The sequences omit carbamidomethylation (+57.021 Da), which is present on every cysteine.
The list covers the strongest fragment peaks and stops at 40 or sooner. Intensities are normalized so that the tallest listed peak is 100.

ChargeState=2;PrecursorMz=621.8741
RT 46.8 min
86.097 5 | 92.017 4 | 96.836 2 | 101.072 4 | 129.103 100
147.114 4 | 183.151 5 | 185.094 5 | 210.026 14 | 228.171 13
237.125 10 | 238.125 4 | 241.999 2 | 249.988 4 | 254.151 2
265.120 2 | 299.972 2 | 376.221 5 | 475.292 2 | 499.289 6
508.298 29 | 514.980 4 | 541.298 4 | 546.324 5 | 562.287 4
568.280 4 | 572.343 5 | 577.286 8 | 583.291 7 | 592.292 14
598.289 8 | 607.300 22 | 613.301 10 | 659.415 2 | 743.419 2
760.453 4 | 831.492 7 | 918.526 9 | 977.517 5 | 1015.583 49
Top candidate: VKPSATIAVTQK
Estimated confidence: very strong
Theoretical neutral mass: 1241.7343 Da
Precursor mass error: -0.6 ppm
Matched intensity: 65%
Bond coverage: 10 of 11
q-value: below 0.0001
Neutral mass: 1241.734 Da
Residues whose order the peaks leave open: T10-Q11
Fragment annotation:
86.097 5 (imm L/I) | 92.017 4 (none) | 96.836 2 (none) | 101.072 4 (imm Q) | 129.103 100 (y(1)-H2O)
147.114 4 (y(1)) | 183.151 5 (none) | 185.094 5 (none) | 210.026 14 (none) | 228.171 13 (b(2))
237.125 10 (none) | 238.125 4 (none) | 241.999 2 (none) | 249.988 4 (none) | 254.151 2 (none)
265.120 2 (none) | 299.972 2 (none) | 376.221 5 (y(3)) | 475.292 2 (y(4)) | 499.289 6 (y(10)-H2O^2)
508.298 29 (y(10)^2) | 514.980 4 (none) | 541.298 4 (internal PSATIA) | 546.324 5 (y(5)) | 562.287 4 (none)
568.280 4 (none) | 572.343 5 (y(11)^2) | 577.286 8 (none) | 583.291 7 (none) | 592.292 14 (none)
598.289 8 (none) | 607.300 22 (none) | 613.301 10 (none) | 659.415 2 (y(6)) | 743.419 2 (y(7)-NH3)
760.453 4 (y(7)) | 831.492 7 (y(8)) | 918.526 9 (y(9)) | 977.517 5 (none) | 1015.583 49 (y(10))

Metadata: The proteins were cleaved with trypsin. Mass spectrometer used: Q Exactive.